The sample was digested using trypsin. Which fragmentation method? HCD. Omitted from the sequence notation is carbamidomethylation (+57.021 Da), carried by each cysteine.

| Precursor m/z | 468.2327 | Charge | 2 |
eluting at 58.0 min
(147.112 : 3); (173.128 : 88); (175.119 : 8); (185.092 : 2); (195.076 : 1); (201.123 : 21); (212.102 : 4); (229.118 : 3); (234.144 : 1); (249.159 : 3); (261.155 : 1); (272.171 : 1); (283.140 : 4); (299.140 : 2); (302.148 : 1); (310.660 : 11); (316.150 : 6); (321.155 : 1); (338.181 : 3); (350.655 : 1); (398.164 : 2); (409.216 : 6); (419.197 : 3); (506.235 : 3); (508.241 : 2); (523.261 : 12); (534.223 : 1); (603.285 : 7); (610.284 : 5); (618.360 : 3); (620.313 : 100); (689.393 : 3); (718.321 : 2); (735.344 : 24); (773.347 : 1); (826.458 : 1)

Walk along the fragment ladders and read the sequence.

In neutral form, the 2+ precursor at m/z 468.2327 has a mass of 934.451 Da.

y-ion series, C-terminus onward, starting at 19.018 (water plus a proton):
y1 175.119: +156.101 = R
y2 338.181: +163.062 = Y
y3 409.216: +71.035 = A
y4 523.261: +114.045 = N
y5 620.313: +97.052 = P
y6 735.344: +115.031 = D
Whole peptide (MH+) minus the last y ion: 200.11 = a gap that may be L/I + S, or T + V (this step gives no order)

b fragments, read from the N-terminus, starting with one proton (1.007):
b2 201.123: +200.116 = a gap that may be L/I + S, or T + V (this step gives no order)
b3 316.150: +115.027 = D

From these steps alone: <200.116>DPNAYR.

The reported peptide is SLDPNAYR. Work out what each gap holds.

200.116 Da is SL, whose residues add up to 200.116.
Calculated mass 934.451 Da; observed 934.451 Da.

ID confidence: 99%
Peak identities: {"y5": 620.313, "a2": 173.128, "y6": 735.344, "b2": 201.123, "y4": 523.261, "y5²⁺": 310.660, "y1": 175.119, "y5-NH3": 603.285, "y3": 409.216, "b3": 316.150, "PNA internal": 283.140, "PN internal": 212.102, "LD internal": 229.118, "y4-NH3": 506.235, "y2": 338.181, "DPNA internal": 398.164, "y6-NH3": 718.321, "y2-NH3": 321.155, "y5-NH3²⁺": 302.148}